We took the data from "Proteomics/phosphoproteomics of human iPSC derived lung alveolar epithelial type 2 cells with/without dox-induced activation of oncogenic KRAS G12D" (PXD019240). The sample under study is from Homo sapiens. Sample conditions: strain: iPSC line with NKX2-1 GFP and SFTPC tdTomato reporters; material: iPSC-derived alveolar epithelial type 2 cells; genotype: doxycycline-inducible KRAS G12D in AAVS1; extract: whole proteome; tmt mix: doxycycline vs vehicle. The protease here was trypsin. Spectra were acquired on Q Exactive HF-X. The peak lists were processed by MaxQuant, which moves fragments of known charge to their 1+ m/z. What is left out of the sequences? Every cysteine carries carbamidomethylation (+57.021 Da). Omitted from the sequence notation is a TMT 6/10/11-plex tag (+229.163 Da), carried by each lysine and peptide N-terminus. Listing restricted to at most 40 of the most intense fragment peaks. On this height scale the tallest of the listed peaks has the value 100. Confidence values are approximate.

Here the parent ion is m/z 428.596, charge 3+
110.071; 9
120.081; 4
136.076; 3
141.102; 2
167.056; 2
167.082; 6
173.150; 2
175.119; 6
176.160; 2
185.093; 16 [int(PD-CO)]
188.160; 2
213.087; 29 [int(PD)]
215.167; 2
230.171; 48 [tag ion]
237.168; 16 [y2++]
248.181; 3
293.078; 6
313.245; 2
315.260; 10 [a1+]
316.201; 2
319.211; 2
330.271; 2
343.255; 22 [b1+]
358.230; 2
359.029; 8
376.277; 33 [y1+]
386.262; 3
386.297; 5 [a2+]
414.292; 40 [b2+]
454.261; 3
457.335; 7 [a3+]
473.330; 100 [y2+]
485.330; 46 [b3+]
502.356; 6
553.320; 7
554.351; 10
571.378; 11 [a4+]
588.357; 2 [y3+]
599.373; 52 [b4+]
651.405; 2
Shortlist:
1) LAANPDPK: confident, 99%
Calculated monoisotopic mass: 1282.7651 Da
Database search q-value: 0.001
Taxon: Homo sapiens